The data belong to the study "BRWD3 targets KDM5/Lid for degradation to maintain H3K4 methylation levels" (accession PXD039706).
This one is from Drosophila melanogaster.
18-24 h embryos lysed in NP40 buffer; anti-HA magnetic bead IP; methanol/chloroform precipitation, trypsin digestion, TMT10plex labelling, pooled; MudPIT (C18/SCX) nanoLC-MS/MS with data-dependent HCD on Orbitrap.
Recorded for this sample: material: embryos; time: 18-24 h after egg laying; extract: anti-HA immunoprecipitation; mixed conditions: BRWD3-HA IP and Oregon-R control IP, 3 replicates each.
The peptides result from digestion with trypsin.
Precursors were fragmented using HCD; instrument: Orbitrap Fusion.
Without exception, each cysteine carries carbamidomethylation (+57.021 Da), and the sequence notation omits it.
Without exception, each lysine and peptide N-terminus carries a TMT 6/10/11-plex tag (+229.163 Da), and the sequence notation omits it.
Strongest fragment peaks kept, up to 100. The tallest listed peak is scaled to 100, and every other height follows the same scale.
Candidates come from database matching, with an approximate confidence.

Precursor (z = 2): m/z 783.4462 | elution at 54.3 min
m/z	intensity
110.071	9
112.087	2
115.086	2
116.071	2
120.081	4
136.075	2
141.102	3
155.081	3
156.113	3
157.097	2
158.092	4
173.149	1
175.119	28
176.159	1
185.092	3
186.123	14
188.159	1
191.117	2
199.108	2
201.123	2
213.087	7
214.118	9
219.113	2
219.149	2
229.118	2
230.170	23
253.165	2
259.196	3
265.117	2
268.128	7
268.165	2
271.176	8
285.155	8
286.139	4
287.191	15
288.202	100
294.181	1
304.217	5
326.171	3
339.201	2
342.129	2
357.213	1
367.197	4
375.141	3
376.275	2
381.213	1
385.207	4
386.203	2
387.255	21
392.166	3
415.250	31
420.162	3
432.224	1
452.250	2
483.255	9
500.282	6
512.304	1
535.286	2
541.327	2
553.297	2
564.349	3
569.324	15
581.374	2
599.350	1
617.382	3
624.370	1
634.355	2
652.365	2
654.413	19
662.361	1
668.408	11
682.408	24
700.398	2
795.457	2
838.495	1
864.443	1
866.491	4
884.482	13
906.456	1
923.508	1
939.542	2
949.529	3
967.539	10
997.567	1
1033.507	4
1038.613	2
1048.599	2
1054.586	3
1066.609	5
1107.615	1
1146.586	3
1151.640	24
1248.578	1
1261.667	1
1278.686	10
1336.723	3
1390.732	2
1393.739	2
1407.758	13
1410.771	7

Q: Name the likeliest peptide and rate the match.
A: {"GQPGLP[Oxidation]ATVPDIR": "fairly confident"}

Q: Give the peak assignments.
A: 112.087 R-NH3 immonium | 155.081 internal PG | 157.097 internal P[Oxidation]A-CO | 158.092 y1-NH3+ | 175.119 y1+ | 185.092 internal P[Oxidation]A | 201.123 internal TV | 213.087 internal PD | 229.118 internal DI | 230.170 cleaved tag | 259.196 a1+ | 268.128 internal P[Oxidation]AT-H2O | 268.165 internal PGL | 271.176 y2-NH3+ | 286.139 internal P[Oxidation]AT | 287.191 b1+ | 288.202 y2+ | 326.171 internal PDI | 381.213 internal PGLP[Oxidation] | 385.207 internal P[Oxidation]ATV | 386.203 y3-NH3+ | 387.255 a2+ | 415.250 b2+ | 452.250 internal PGLP[Oxidation]A | 483.255 y4-NH3+ | 500.282 y4+ | 512.304 b3+ | 541.327 a4+ | 553.297 internal PGLP[Oxidation]AT | 569.324 b4+ | 599.350 y5+ | 654.413 a5+ | 682.408 b5+ | 700.398 y6+ | 795.457 b6+ | 838.495 a7+ | 866.491 b7+ | 884.482 y8+ | 939.542 a8+ | 949.529 b8-H2O+ | 967.539 b8+ | 997.567 y9+ | 1038.613 a9+ | 1048.599 b9-H2O+ | 1054.586 y10+ | 1066.609 b9+ | 1151.640 y11+ | 1261.667 b11-NH3+ | 1278.686 b11+